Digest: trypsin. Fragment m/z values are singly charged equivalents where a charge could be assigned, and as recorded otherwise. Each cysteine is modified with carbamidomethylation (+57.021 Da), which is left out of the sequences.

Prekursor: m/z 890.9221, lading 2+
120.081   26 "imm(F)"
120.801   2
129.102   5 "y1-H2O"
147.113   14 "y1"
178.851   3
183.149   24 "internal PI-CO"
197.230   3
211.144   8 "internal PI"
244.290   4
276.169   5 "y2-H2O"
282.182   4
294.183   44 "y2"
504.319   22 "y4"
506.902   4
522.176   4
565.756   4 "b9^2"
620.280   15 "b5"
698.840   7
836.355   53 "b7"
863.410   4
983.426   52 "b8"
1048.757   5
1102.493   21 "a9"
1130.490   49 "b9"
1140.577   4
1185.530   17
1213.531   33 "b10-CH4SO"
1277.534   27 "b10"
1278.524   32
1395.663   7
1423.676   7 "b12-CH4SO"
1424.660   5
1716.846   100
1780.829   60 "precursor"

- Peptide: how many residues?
  14 residues.

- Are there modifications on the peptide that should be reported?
  Yes, it bears oxidation on M10.

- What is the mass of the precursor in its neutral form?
  M = (m/z − 1.00728) × 2 = 1779.830 Da.

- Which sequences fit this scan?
  RANYDTDFFM[+15.9949]PIFK
Estimated probability: 99%

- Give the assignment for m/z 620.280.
  The m/z 620.280 peak is b5, meaning the first 5 residues (RANYD), charge 1+.